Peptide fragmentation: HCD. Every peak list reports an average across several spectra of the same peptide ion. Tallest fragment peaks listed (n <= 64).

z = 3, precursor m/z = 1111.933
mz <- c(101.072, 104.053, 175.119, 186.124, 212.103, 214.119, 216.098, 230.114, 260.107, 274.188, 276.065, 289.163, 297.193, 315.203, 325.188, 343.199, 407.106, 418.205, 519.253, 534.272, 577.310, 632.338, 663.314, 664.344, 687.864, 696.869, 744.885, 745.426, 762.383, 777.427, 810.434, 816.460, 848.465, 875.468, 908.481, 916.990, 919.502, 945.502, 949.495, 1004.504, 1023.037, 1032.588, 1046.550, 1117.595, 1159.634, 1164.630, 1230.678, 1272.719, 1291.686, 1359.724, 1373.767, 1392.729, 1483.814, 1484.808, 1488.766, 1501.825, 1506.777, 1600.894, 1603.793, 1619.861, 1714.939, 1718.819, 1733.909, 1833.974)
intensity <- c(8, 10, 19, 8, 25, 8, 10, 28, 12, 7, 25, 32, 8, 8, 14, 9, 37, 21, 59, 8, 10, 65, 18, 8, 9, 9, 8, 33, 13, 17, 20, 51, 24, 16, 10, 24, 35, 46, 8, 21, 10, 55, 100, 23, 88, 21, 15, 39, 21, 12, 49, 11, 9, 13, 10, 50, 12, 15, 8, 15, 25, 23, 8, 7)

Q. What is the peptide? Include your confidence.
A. AGTLPSHLAALMQTNINVQTLLTEAILTENR
Certainty: 99%

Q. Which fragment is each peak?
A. 101.072: a2; 104.053: M immonium; 175.119: y1; 186.124: internal-NV-CO; 212.103: b3-H2O; 214.119: internal-NV; 216.098: internal-TN; 230.114: b3; 260.107: internal-MQ; 289.163: y2; 315.203: a4; 325.188: b4-H2O; 343.199: b4; 418.205: y3; 519.253: y4; 577.310: internal-PSHLAA; 632.338: y5; 664.344: b7; 687.864: b14-H2O++; 696.869: b14++; 744.885: b15-H2O++; 745.426: y6; 777.427: b8; 810.434: b16++; 816.460: y7; 848.465: b9; 908.481: b18-NH3++; 916.990: b18++; 919.502: b10; 945.502: y8; 1023.037: b20-NH3++; 1032.588: b11; 1046.550: y9; 1159.634: y10; 1272.719: y11; 1291.686: b13; 1373.767: y12; 1392.729: b14; 1483.814: y13-H2O; 1484.808: y13-NH3; 1488.766: b15-H2O; 1501.825: y13; 1506.777: b15; 1600.894: y14; 1619.861: b16; 1714.939: y15; 1733.909: b17

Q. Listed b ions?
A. b3, b4, b7, b8, b9, b10, b11, b13, b14, b15, b16, b17 and b18.

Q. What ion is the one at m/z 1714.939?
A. Identity of m/z 1714.939: y15 - the last 15 residues (NVQTLLTEAILTENR), charge 1+.

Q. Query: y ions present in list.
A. y1, y2, y3, y4, y5, y6, y7, y8, y9, y10, y11, y12, y13, y14 and y15.